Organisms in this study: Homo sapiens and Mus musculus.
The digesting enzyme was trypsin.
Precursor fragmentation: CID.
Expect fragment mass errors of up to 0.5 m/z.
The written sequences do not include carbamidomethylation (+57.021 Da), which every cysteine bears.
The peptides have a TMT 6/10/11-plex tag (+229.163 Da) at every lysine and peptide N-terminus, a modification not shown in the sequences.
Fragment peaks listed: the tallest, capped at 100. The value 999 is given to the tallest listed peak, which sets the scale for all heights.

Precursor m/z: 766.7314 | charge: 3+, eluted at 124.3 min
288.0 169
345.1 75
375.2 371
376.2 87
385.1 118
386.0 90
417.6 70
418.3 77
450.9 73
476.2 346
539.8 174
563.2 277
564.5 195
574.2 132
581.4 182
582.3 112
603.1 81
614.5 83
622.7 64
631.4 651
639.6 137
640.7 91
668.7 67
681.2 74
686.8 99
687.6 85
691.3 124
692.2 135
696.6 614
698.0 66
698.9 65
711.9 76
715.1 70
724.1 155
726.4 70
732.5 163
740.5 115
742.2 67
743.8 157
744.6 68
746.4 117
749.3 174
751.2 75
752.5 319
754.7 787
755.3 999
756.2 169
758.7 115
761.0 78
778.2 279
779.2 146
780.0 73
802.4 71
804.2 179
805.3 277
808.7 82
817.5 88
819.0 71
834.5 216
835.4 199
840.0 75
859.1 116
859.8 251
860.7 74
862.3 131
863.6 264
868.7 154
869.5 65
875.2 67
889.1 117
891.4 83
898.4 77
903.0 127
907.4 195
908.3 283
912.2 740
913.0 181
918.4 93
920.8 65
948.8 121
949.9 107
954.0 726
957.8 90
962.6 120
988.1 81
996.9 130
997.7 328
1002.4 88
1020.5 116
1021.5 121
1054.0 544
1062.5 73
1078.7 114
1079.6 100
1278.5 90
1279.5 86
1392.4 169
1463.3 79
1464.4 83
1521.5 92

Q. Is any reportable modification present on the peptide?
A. Negative.

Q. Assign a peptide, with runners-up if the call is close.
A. GSSLSGSLCSLLESQSTSLR - confident, 98%

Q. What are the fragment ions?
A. y2 (288.0); y3 (375.2); y4 (476.2); y5 (563.2); y6 (691.3); y7 (778.2); y8 (907.4); y9 (1020.5); b4 (574.2); b7 (805.3); b8 (918.4); b11 (1278.5); b11^2+ (639.6); b12^2+ (696.6); b14^2+ (804.2); b15^2+ (868.7); b16^2+ (912.2); b17^2+ (962.6); b19^2+ (1062.5); y9-H2O (1002.4); b16-H2O^2+ (903.0); y3 isotope (376.2); y7 isotope (779.2); b11 isotope (1279.5)

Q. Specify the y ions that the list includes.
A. y2, y3, y4, y5, y6, y7, y8 and y9.